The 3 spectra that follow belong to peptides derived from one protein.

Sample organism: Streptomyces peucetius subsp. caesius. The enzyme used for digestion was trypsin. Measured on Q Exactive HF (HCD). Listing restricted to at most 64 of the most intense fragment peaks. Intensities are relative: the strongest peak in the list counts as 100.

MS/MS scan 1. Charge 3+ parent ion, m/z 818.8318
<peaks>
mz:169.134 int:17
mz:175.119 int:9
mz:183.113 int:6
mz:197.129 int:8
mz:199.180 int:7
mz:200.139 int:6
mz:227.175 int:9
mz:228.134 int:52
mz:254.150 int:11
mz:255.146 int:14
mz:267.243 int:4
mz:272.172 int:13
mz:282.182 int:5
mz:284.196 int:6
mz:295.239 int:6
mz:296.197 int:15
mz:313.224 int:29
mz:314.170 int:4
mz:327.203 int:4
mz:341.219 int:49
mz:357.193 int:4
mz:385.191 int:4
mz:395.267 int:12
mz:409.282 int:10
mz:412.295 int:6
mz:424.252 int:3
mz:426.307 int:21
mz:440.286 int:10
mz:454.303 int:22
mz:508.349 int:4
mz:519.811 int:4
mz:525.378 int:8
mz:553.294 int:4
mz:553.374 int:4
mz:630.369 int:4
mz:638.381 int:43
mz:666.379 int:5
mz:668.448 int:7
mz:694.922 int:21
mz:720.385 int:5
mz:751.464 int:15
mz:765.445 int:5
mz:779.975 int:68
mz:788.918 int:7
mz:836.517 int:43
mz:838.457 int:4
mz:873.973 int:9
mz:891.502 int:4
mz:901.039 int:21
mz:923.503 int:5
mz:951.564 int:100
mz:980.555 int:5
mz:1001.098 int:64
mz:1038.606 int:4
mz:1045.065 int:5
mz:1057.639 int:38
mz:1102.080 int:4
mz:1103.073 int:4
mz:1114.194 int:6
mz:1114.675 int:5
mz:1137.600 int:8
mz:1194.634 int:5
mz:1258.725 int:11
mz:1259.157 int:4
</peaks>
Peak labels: 175.119 y1, 199.180 internal-LL-CO, 200.139 a3, 227.175 internal-LL, 228.134 b3, 255.146 y2-NH3, 272.172 y2, 282.182 internal-LPA, 284.196 internal-GLL, 313.224 a4, 341.219 b4, 395.267 internal-LLPA, 426.307 a5, 454.303 b5, 525.378 a6, 553.374 b6, 638.381 y12²⁺, 668.448 y6, 694.922 y13²⁺, 751.464 y14²⁺, 765.445 b8-H2O, 779.975 y15²⁺, 836.517 y16²⁺, 901.039 y17²⁺, 951.564 y9, 1001.098 y19²⁺, 1057.639 y20²⁺, 1258.725 y12-NH3
Leading candidate: GGLLLVTELGLLPARPGEVALIPR
ID confidence: 99%

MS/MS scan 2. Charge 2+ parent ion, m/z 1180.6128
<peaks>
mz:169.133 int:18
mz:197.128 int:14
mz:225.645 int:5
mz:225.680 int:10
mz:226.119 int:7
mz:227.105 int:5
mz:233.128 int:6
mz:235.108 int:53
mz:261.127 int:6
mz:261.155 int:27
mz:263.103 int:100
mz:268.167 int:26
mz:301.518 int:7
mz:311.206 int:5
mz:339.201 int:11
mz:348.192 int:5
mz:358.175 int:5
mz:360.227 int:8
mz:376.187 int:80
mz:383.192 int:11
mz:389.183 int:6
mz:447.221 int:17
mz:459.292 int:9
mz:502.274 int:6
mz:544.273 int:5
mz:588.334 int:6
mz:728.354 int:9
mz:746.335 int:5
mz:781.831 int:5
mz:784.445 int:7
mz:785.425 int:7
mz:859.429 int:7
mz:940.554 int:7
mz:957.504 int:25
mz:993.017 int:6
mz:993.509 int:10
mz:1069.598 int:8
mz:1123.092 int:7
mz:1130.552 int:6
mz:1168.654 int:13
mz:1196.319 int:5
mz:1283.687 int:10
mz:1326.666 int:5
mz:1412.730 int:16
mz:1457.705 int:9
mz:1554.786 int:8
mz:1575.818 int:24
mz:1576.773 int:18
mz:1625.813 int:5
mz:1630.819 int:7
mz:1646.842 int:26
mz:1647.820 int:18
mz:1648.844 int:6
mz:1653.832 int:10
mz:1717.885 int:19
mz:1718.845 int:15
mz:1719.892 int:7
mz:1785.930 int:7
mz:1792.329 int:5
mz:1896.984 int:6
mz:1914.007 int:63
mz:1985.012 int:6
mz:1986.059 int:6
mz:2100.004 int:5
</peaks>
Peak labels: 169.133 internal-PV-CO, 197.128 internal-PV, 235.108 a2, 261.155 y2, 263.103 b2, 268.167 internal-APV, 339.201 internal-APVA, 348.192 a3, 358.175 b3-H2O, 360.227 y3, 376.187 b3, 447.221 b4, 459.292 y4, 544.273 b5, 588.334 y5, 784.445 y7, 785.425 b8, 859.429 y15²⁺, 940.554 y8, 957.504 y17²⁺, 993.017 y18²⁺, 1069.598 y9, 1123.092 y20²⁺, 1168.654 y10, 1283.687 y11, 1412.730 y12, 1575.818 y13, 1576.773 b14, 1646.842 y14, 1717.885 y15, 1896.984 y17-NH3, 1914.007 y17, 1985.012 y18
Leading candidate: DFLAPVAAYEDVERPVEVVNK
ID confidence: 99%

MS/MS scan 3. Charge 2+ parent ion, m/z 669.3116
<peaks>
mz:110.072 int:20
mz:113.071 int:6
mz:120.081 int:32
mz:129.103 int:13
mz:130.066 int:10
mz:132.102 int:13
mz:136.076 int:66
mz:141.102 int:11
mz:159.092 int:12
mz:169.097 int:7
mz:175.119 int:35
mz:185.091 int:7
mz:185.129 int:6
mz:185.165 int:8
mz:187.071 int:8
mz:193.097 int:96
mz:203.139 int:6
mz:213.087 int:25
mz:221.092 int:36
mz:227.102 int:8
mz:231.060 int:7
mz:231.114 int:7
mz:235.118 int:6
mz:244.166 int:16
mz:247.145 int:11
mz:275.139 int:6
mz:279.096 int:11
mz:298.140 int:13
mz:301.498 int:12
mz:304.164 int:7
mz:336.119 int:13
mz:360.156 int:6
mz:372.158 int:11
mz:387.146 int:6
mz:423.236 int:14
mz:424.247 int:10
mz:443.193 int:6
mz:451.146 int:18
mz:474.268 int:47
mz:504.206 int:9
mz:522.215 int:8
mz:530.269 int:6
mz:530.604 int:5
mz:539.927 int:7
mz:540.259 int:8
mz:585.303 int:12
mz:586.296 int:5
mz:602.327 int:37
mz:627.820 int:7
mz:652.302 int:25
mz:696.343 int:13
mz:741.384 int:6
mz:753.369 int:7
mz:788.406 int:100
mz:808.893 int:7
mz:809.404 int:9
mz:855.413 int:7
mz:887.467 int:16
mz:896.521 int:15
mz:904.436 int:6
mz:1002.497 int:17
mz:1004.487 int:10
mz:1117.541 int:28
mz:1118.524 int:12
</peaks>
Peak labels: 136.076 imm Y, 159.092 imm W, 175.119 y1, 193.097 a2, 221.092 b2, 231.060 internal-DD, 279.096 internal-YD, 304.164 y2, 336.119 b3, 451.146 b4, 474.268 y4, 585.303 y5-NH3, 602.327 y5, 788.406 y6, 887.467 y7, 1002.497 y8, 1117.541 y9
Leading candidate: GYDDVWQGLER
ID confidence: 99%

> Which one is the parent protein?
Homogentisate 1,2-dioxygenase (hmgA, A0ABY6I5Z8).

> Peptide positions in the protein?
GGLLLVTELGLLPARPGEVALIPR (170-193), DFLAPVAAYEDVERPVEVVNK (236-256), GYDDVWQGLER (428-438).

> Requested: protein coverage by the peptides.
The sequence coverage is 56 of 442 residues, equal to 13%.